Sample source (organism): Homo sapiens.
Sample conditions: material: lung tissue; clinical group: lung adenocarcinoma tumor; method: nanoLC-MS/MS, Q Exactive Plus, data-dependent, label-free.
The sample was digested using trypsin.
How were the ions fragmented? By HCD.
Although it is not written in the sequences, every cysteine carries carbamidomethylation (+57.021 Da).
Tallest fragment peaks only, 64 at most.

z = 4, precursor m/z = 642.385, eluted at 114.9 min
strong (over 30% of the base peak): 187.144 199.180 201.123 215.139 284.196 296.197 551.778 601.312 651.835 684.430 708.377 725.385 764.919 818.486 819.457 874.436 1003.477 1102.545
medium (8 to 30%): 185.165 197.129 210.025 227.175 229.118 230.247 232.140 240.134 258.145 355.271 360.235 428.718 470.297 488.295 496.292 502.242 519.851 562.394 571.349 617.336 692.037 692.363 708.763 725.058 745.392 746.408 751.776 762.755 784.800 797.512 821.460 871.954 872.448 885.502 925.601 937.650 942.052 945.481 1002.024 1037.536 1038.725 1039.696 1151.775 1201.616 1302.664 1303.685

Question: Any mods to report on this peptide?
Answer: No modifications to list.

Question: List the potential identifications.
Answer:
  ITVEKIIKIIITVVEEQEQKGR (0.99)

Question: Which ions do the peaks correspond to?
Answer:
y(2): 232.140
y(3): 360.235
y(4): 488.295
y(5): 617.336
y(6): 745.392
y(7): 874.436
y(8): 1003.477
y(8) 2+: 502.242
y(9): 1102.545
y(9) 2+: 551.778
y(10): 1201.616
y(10) 2+: 601.312
y(11): 1302.664
y(11) 2+: 651.835
y(12) 2+: 708.377
y(13) 2+: 764.919
y(14) 2+: 821.460
y(15) 2+: 885.502
y(16) 2+: 942.052
y(18) 3+: 708.763
y(19) 3+: 751.776
y(20) 3+: 784.800
y(21) 3+: 818.486
b(2): 215.139
b(5): 571.349
b(6): 684.430
b(7): 797.512
b(8): 925.601
b(9) 2+: 519.851
b(10): 1151.775
y(7)-H2O 2+: 428.718
b(2)-H2O: 197.129
b(3)-H2O: 296.197
a(2): 187.144
int(II-CO): 199.180
int(TV): 201.123
int(II): 227.175
int(VE): 229.118
int(EK-H2O): 240.134
int(EK): 258.145
int(KII): 355.271
int(VEKI): 470.297